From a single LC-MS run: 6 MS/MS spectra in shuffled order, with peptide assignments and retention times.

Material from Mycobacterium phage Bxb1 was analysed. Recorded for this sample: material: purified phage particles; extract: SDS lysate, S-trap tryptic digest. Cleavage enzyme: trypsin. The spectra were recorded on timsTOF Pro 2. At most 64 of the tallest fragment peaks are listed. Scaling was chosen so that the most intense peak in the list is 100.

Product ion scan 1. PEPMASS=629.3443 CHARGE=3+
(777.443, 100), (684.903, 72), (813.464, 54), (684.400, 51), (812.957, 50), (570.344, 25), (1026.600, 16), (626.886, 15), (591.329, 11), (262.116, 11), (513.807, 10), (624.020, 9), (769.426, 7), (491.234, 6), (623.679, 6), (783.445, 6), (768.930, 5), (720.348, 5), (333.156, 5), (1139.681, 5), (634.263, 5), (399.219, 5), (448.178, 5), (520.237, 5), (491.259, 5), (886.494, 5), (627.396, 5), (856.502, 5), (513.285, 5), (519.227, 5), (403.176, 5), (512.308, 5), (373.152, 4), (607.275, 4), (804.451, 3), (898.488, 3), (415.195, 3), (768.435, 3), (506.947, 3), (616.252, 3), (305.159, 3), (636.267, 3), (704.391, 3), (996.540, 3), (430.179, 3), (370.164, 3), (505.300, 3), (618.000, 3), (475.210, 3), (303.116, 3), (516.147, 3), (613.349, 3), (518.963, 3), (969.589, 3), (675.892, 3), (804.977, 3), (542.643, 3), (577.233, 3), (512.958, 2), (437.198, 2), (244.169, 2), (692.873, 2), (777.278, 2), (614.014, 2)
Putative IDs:
- GGFAWDILGIQNNKKPK | 0.99
Ion assignments:
(777.443, 100) (y13++), (684.903, 72) (y12++ M+1), (813.464, 54) (y14++ M+1), (684.400, 51) (y12++), (812.957, 50) (y14++), (570.344, 25) (y10++), (1026.600, 16) (y9+), (626.886, 15) (y11++), (591.329, 11) (y15+++), (262.116, 11) (b3+), (513.807, 10) (y9++), (624.020, 9) (?), (769.426, 7) (y13-NH3++ M+1), (491.234, 6) (?), (623.679, 6) (prec-NH3+++), (783.445, 6) (?), (768.930, 5) (y13-NH3++), (720.348, 5) (?), (333.156, 5) (b4+), (1139.681, 5) (y10+), (634.263, 5) (b6+), (399.219, 5) (internal DILG), (448.178, 5) (?), (520.237, 5) (?), (491.259, 5) (?), (886.494, 5) (y15++), (627.396, 5) (?), (856.502, 5) (y7+), (513.285, 5) (?), (519.227, 5) (b5+), (403.176, 5) (?), (512.308, 5) (?), (373.152, 4) (internal AWD), (607.275, 4) (?), (804.451, 3) (y14-NH3++), (898.488, 3) (?), (415.195, 3) (internal WDI), (768.435, 3) (y13-H2O++), (506.947, 3) (?), (616.252, 3) (b6-H2O+), (305.159, 3) (a4+), (636.267, 3) (?), (704.391, 3) (?), (996.540, 3) (?), (430.179, 3) (?), (370.164, 3) (?), (505.300, 3) (y9-NH3++), (618.000, 3) (?), (475.210, 3) (?), (303.116, 3) (?), (516.147, 3) (?), (613.349, 3) (?), (518.963, 3) (?), (969.589, 3) (y8+), (675.892, 3) (y12-NH3++), (804.977, 3) (?), (542.643, 3) (?), (577.233, 3) (?), (512.958, 2) (?), (437.198, 2) (?), (244.169, 2) (y2+), (692.873, 2) (?), (777.278, 2) (?), (614.014, 2) (?)
Eluted at 40.9 min

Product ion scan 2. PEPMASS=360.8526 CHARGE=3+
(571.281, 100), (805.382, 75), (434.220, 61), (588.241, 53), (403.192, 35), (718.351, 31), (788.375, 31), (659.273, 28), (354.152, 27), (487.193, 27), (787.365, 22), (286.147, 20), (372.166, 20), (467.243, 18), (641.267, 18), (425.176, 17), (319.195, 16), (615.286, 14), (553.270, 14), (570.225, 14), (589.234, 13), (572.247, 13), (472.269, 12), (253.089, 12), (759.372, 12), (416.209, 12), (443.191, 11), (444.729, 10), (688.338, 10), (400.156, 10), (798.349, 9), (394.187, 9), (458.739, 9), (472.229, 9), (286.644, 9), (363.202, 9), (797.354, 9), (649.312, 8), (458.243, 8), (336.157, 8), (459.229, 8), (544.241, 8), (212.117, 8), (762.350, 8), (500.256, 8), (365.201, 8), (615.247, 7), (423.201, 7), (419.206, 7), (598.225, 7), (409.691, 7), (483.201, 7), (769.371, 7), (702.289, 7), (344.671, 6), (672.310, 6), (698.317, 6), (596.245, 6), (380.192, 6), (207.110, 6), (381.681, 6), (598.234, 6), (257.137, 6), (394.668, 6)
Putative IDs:
- FKSFHDTAK | 0.99
Ion assignments:
(571.281, 100) (y5+), (805.382, 75) (y7+), (434.220, 61) (y4+), (588.241, 53) (?), (403.192, 35) (y7++), (718.351, 31) (y6+), (788.375, 31) (?), (659.273, 28) (?), (354.152, 27) (?), (487.193, 27) (internal SFHD), (787.365, 22) (y7-H2O+), (286.147, 20) (y5++), (372.166, 20) (internal SFH), (467.243, 18) (y8++), (641.267, 18) (?), (425.176, 17) (internal HDTA), (319.195, 16) (y3+), (615.286, 14) (?), (553.270, 14) (y5-H2O+), (570.225, 14) (?), (589.234, 13) (?), (572.247, 13) (?), (472.269, 12) (?), (253.089, 12) (?), (759.372, 12) (?), (416.209, 12) (y4-H2O+), (443.191, 11) (?), (444.729, 10) (?), (688.338, 10) (?), (400.156, 10) (?), (798.349, 9) (?), (394.187, 9) (y7-H2O++), (458.739, 9) (?), (472.229, 9) (?), (286.644, 9) (?), (363.202, 9) (b3+), (797.354, 9) (?), (649.312, 8) (?), (458.243, 8) (?), (336.157, 8) (?), (459.229, 8) (?), (544.241, 8) (?), (212.117, 8) (?), (762.350, 8) (b6+), (500.256, 8) (internal KSFH), (365.201, 8) (?), (615.247, 7) (?), (423.201, 7) (b7-H2O++), (419.206, 7) (?), (598.225, 7) (?), (409.691, 7) (?), (483.201, 7) (?), (769.371, 7) (?), (702.289, 7) (?), (344.671, 6) (?), (672.310, 6) (?), (698.317, 6) (?), (596.245, 6) (?), (380.192, 6) (?), (207.110, 6) (?), (381.681, 6) (b6++), (598.234, 6) (?), (257.137, 6) (?), (394.668, 6) (?)
Eluted at 10.1 min

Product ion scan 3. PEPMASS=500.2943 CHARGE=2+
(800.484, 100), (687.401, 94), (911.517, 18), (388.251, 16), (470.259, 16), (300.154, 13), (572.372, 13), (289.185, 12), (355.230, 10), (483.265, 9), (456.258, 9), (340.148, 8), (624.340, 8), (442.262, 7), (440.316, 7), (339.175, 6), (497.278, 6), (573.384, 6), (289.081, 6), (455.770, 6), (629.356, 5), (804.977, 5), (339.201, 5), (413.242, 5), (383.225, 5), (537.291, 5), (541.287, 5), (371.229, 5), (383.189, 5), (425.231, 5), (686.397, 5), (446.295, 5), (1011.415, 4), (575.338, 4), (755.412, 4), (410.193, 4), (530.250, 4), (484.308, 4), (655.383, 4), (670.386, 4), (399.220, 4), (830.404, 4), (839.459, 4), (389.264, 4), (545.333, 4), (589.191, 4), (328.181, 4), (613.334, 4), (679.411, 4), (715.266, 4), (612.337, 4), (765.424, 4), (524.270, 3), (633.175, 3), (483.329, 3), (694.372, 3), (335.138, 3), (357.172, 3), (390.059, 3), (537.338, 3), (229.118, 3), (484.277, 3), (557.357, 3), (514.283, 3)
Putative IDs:
- AQIDALVAAK | 0.99
Ion assignments:
(800.484, 100) (y8+), (687.401, 94) (y7+), (911.517, 18) (y9-NH3+), (388.251, 16) (y4+), (470.259, 16) (?), (300.154, 13) (internal IDA), (572.372, 13) (y6+), (289.185, 12) (y3+), (355.230, 10) (internal ALVA), (483.265, 9) (?), (456.258, 9) (y9-NH3++), (340.148, 8) (?), (624.340, 8) (?), (442.262, 7) (?), (440.316, 7) (?), (339.175, 6) (?), (497.278, 6) (?), (573.384, 6) (?), (289.081, 6) (?), (455.770, 6) (y9-H2O++), (629.356, 5) (?), (804.977, 5) (?), (339.201, 5) (?), (413.242, 5) (?), (383.225, 5) (?), (537.291, 5) (?), (541.287, 5) (?), (371.229, 5) (y4-NH3+), (383.189, 5) (?), (425.231, 5) (?), (686.397, 5) (?), (446.295, 5) (?), (1011.415, 4) (?), (575.338, 4) (?), (755.412, 4) (?), (410.193, 4) (?), (530.250, 4) (?), (484.308, 4) (y5-NH3+), (655.383, 4) (?), (670.386, 4) (?), (399.220, 4) (internal DALV), (830.404, 4) (?), (839.459, 4) (?), (389.264, 4) (?), (545.333, 4) (?), (589.191, 4) (?), (328.181, 4) (?), (613.334, 4) (?), (679.411, 4) (?), (715.266, 4) (?), (612.337, 4) (b6+), (765.424, 4) (?), (524.270, 3) (?), (633.175, 3) (?), (483.329, 3) (?), (694.372, 3) (b7-NH3+), (335.138, 3) (?), (357.172, 3) (internal QID), (390.059, 3) (?), (537.338, 3) (?), (229.118, 3) (internal ID), (484.277, 3) (?), (557.357, 3) (?), (514.283, 3) (?)
Eluted at 29.0 min

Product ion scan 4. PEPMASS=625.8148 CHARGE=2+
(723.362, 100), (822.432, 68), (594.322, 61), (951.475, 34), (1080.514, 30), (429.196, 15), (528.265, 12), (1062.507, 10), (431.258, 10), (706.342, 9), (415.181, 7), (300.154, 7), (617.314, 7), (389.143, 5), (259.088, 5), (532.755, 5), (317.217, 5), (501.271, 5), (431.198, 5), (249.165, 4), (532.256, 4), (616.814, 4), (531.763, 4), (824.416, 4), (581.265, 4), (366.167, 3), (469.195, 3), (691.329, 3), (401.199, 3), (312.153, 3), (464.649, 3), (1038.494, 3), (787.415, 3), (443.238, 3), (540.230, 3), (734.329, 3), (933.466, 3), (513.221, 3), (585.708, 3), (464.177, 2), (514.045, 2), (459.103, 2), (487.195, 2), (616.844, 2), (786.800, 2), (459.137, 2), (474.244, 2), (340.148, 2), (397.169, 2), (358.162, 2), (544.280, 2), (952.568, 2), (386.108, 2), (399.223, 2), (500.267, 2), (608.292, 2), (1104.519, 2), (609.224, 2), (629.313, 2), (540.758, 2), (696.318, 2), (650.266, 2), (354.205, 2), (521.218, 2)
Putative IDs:
- GIEEVEYNGLK | 0.99
Ion assignments:
(723.362, 100) (y6+), (822.432, 68) (y7+), (594.322, 61) (y5+), (951.475, 34) (y8+), (1080.514, 30) (y9+), (429.196, 15) (b4+), (528.265, 12) (b5+), (1062.507, 10) (y9-H2O+), (431.258, 10) (y4+), (706.342, 9) (y6-NH3+), (415.181, 7) (?), (300.154, 7) (b3+), (617.314, 7) (?), (389.143, 5) (?), (259.088, 5) (?), (532.755, 5) (?), (317.217, 5) (y3+), (501.271, 5) (?), (431.198, 5) (?), (249.165, 4) (?), (532.256, 4) (?), (616.814, 4) (prec-H2O++), (531.763, 4) (?), (824.416, 4) (?), (581.265, 4) (?), (366.167, 3) (?), (469.195, 3) (?), (691.329, 3) (?), (401.199, 3) (a4+), (312.153, 3) (?), (464.649, 3) (?), (1038.494, 3) (?), (787.415, 3) (?), (443.238, 3) (?), (540.230, 3) (?), (734.329, 3) (?), (933.466, 3) (y8-H2O+), (513.221, 3) (?), (585.708, 3) (?), (464.177, 2) (internal EYNG), (514.045, 2) (?), (459.103, 2) (?), (487.195, 2) (?), (616.844, 2) (?), (786.800, 2) (?), (459.137, 2) (?), (474.244, 2) (?), (340.148, 2) (internal EEV-H2O), (397.169, 2) (?), (358.162, 2) (internal EEV), (544.280, 2) (?), (952.568, 2) (?), (386.108, 2) (?), (399.223, 2) (?), (500.267, 2) (a5+), (608.292, 2) (?), (1104.519, 2) (b10+), (609.224, 2) (?), (629.313, 2) (?), (540.758, 2) (y9++), (696.318, 2) (?), (650.266, 2) (?), (354.205, 2) (?), (521.218, 2) (internal EVEY)
Eluted at 27.6 min

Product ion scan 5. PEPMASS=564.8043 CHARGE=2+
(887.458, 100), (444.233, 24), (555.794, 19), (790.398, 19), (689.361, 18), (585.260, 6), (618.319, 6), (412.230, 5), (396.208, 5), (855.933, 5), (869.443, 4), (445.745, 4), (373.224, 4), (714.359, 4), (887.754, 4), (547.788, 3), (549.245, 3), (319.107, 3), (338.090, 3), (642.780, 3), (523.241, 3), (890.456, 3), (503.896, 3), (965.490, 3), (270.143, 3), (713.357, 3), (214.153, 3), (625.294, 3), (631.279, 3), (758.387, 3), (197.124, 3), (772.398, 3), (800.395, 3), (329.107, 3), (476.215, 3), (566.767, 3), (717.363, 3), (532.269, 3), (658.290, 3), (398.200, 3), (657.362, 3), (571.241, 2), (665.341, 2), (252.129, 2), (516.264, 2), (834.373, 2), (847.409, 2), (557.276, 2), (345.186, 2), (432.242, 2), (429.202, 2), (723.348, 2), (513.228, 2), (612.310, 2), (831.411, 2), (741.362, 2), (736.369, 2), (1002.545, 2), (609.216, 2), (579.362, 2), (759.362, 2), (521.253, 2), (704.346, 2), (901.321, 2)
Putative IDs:
- QIPTAWEGVK | 0.99
Ion assignments:
(887.458, 100) (y8+), (444.233, 24) (y8++), (555.794, 19) (prec-H2O++), (790.398, 19) (y7+), (689.361, 18) (y6+), (585.260, 6) (internal PTAWE), (618.319, 6) (y5+), (412.230, 5) (?), (396.208, 5) (?), (855.933, 5) (?), (869.443, 4) (y8-H2O+), (445.745, 4) (?), (373.224, 4) (?), (714.359, 4) (?), (887.754, 4) (?), (547.788, 3) (?), (549.245, 3) (?), (319.107, 3) (?), (338.090, 3) (?), (642.780, 3) (?), (523.241, 3) (?), (890.456, 3) (?), (503.896, 3) (?), (965.490, 3) (?), (270.143, 3) (internal PTA), (713.357, 3) (?), (214.153, 3) (a2+), (625.294, 3) (?), (631.279, 3) (?), (758.387, 3) (?), (197.124, 3) (?), (772.398, 3) (y7-H2O+), (800.395, 3) (?), (329.107, 3) (?), (476.215, 3) (?), (566.767, 3) (?), (717.363, 3) (?), (532.269, 3) (?), (658.290, 3) (?), (398.200, 3) (?), (657.362, 3) (?), (571.241, 2) (?), (665.341, 2) (?), (252.129, 2) (?), (516.264, 2) (?), (834.373, 2) (?), (847.409, 2) (?), (557.276, 2) (?), (345.186, 2) (y6++), (432.242, 2) (y4+), (429.202, 2) (?), (723.348, 2) (?), (513.228, 2) (?), (612.310, 2) (?), (831.411, 2) (?), (741.362, 2) (?), (736.369, 2) (?), (1002.545, 2) (?), (609.216, 2) (?), (579.362, 2) (?), (759.362, 2) (?), (521.253, 2) (?), (704.346, 2) (?), (901.321, 2) (?)
Eluted at 32.1 min

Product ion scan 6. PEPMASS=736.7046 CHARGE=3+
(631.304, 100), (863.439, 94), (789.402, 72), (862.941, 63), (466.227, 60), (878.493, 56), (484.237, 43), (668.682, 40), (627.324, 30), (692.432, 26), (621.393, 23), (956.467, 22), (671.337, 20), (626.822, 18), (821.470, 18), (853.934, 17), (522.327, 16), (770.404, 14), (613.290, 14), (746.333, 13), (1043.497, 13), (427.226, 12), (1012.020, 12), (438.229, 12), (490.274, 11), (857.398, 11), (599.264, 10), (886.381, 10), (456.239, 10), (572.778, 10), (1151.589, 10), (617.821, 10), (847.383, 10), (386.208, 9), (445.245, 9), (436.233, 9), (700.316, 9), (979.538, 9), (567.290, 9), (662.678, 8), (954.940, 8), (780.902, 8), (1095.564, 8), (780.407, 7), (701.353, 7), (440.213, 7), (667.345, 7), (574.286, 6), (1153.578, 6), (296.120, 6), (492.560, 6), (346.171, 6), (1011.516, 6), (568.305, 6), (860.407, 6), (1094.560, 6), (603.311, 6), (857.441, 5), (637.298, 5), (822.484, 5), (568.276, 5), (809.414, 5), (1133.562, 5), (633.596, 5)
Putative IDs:
- ADPTVFPEVTGDTGEAVIVYK | 0.99
Ion assignments:
(631.304, 100) (b6+), (863.439, 94) (y16++ M+1), (789.402, 72) (y15++), (862.941, 63) (y16++), (466.227, 60) (b5-H2O+), (878.493, 56) (y8+), (484.237, 43) (b5+), (668.682, 40) (?), (627.324, 30) (?), (692.432, 26) (y6+), (621.393, 23) (y5+), (956.467, 22) (b9+), (671.337, 20) (internal PTVFPE), (626.822, 18) (y12++), (821.470, 18) (y7+), (853.934, 17) (y16-H2O++), (522.327, 16) (y4+), (770.404, 14) (?), (613.290, 14) (b6-H2O+), (746.333, 13) (?), (1043.497, 13) (?), (427.226, 12) (?), (1012.020, 12) (y19++ M+1), (438.229, 12) (?), (490.274, 11) (y9++), (857.398, 11) (b8+), (599.264, 10) (internal PEVTGD), (886.381, 10) (?), (456.239, 10) (a5+), (572.778, 10) (?), (1151.589, 10) (y11+), (617.821, 10) (y12-H2O++), (847.383, 10) (?), (386.208, 9) (?), (445.245, 9) (internal PTVF), (436.233, 9) (?), (700.316, 9) (?), (979.538, 9) (y9+), (567.290, 9) (y11-H2O++), (662.678, 8) (?), (954.940, 8) (?), (780.902, 8) (?), (1095.564, 8) (?), (780.407, 7) (?), (701.353, 7) (?), (440.213, 7) (?), (667.345, 7) (y13-H2O++), (574.286, 6) (?), (1153.578, 6) (?), (296.120, 6) (?), (492.560, 6) (?), (346.171, 6) (?), (1011.516, 6) (y19++), (568.305, 6) (?), (860.407, 6) (?), (1094.560, 6) (y10+), (603.311, 6) (a6+), (857.441, 5) (?), (637.298, 5) (?), (822.484, 5) (?), (568.276, 5) (?), (809.414, 5) (?), (1133.562, 5) (?), (633.596, 5) (?)
Eluted at 43.4 min